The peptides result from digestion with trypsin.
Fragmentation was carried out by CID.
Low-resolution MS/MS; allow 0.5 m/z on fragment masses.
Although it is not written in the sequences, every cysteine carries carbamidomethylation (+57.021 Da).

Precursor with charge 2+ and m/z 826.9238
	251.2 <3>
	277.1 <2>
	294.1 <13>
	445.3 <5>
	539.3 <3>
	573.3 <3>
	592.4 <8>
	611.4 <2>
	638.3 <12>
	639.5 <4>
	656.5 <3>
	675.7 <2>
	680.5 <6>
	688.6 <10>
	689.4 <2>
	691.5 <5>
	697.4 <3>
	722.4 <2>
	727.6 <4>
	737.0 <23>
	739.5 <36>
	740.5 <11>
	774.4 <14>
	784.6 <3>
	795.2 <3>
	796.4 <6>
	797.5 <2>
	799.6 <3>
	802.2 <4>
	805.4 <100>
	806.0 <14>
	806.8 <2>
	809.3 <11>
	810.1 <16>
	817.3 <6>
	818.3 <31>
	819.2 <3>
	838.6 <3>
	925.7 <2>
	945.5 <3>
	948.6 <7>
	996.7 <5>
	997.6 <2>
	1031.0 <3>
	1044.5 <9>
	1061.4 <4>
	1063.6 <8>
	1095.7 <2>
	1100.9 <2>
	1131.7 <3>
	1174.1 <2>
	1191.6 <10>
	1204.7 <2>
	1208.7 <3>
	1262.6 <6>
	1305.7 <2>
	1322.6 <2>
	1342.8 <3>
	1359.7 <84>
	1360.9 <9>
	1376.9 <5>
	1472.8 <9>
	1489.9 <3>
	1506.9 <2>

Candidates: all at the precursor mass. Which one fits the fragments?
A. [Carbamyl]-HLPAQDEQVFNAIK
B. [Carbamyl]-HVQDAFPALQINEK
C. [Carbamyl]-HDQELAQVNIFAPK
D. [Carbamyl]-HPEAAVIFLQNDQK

Option A.

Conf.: good, 85%
Ion assignments:
mz,ion
277.1,b2-NH3
294.1,b2
445.3,y4
573.3,b5-NH3
592.4,y5
680.5,y12^2+
688.6,b12-H2O^2+
691.5,y6
697.4,b12^2+
737.0,y13^2+
817.3,b7-NH3
818.3,prec-H2O^2+
945.5,b8-NH3
948.6,y8
1044.5,b9-NH3
1063.6,y9
1191.6,y10
1208.7,b10
1262.6,y11
1305.7,b11-NH3
1322.6,b11
1342.8,y12-NH3
1359.7,y12
1360.9,y12 iso1
1472.8,y13